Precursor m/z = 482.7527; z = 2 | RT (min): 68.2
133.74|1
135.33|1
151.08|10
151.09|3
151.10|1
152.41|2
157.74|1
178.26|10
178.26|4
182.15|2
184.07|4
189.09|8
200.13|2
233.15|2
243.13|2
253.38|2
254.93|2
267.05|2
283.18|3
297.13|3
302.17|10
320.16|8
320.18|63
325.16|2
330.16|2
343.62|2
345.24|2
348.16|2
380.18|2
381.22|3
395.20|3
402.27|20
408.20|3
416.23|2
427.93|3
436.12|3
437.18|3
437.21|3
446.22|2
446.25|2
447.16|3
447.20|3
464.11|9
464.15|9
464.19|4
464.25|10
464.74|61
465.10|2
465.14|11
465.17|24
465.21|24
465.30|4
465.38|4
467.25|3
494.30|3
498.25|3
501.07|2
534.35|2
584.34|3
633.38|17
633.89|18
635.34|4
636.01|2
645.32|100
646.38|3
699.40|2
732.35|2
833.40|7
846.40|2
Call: IESPAFSTL
ID confidence: very high, 99%
Also possible: none
Mods: none
Formula: C44H69N9O15
Monoisotopic mass: 963.4913 Da
Precursor error: -0.5 ppm
Matched intensity: 36%
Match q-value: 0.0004
From protein: B-cell scaffold protein with ankyrin repeats (BANK1, Q8NDB2)
Position in protein: 661-669
Organism: Homo sapiens
Residues the ladder does not order: I1-E2, P4-A5
Labelled peaks:
m/z 233.15: y2
m/z 243.13: b2
m/z 302.17: a3
m/z 320.18: y3
m/z 330.16: b3
m/z 467.25: y4
m/z 498.25: b5
m/z 635.34: y6
m/z 645.32: b6
m/z 732.35: b7
m/z 833.40: b8

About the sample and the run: Sample origin: Homo sapiens. Tissue lysed in CHAPS buffer; HLA-I (W6/32) and HLA-II (Tü39/L243) immunoaffinity purification, TFA elution, ultrafiltration; some ZipTip C18 desalted, others direct injection; label-free DDA on Orbitrap Fusion Lumos. Conditions of this sample: material: brain tumor tissue; clinical group: medulloblastoma; extract: HLA class I immunoprecipitation (W6/32). Protease digestion: not performed. Measured on Orbitrap Fusion Lumos (CID).